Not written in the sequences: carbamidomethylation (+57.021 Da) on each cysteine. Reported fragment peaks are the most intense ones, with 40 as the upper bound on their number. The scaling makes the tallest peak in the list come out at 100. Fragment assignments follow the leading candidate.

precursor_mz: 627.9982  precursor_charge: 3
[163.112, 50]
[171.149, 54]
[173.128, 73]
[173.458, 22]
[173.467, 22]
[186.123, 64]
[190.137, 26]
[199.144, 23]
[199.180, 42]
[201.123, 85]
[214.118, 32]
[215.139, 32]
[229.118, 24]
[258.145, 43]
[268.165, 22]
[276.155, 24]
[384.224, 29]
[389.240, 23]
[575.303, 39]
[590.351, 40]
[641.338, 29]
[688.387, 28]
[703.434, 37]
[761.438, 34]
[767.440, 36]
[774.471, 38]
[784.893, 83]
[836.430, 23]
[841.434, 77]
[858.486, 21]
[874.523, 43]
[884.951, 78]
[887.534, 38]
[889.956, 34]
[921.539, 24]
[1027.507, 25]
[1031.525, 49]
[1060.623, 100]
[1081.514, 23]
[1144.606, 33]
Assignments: 201.123 b2; 784.893 y14^2; 884.951 y16^2; 841.434 y15^2; 173.128 a2; 1031.525 y9; 258.145 y2-H2O; 575.303 y5; 1144.606 y10; 641.338 y11^2; 688.387 y6; 229.118 internal-ID; 276.155 y2; 389.240 y3; 1081.514 b10
Candidate: LSIGTEHIDDIIADLEK
P(correct): 99%
Molecular formula: C82H136N20O30 | Calculated monoisotopic mass: 1880.9731 Da | Error: -0.2 ppm | Bond coverage: 11 of 16 | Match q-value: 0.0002 | Neutral mass: 1880.973 Da

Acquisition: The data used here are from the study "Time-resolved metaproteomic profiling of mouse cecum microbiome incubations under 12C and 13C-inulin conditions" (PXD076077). Enzymatic digestion was performed using trypsin. Note that the data were acquired on Orbitrap Fusion with HCD fragmentation.